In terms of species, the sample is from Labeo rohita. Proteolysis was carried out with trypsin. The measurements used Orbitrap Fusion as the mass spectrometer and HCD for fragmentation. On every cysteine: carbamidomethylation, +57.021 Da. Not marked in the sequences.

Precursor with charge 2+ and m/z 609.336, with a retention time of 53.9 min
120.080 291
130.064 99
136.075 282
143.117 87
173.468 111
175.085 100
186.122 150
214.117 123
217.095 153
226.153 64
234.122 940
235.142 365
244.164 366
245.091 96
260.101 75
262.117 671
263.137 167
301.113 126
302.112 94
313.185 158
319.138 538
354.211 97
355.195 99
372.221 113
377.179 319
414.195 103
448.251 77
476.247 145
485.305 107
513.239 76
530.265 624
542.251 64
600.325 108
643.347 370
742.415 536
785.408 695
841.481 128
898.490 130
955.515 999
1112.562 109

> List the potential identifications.
YVNVVIPGSNR [0.99]

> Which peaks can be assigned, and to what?
136.075 imm(Y), 186.122 int. VN-CO, 214.117 int. VN, 235.142 a2, 263.137 b2, 313.185 int. VNV, 355.195 int. IPGS, 377.179 b3, 448.251 a4, 476.247 b4, 513.239 y5-NH3, 530.265 y5, 600.325 p-H2O^2+, 643.347 y6, 742.415 y7, 841.481 y8
Likely also present: NFGIGQDIQPK (2+, m/z 608.82): 244.164 y2, 262.117 b2, 319.138 b3, 372.221 y3, 485.305 y4, 785.408 y7, 898.490 y8, 955.515 y9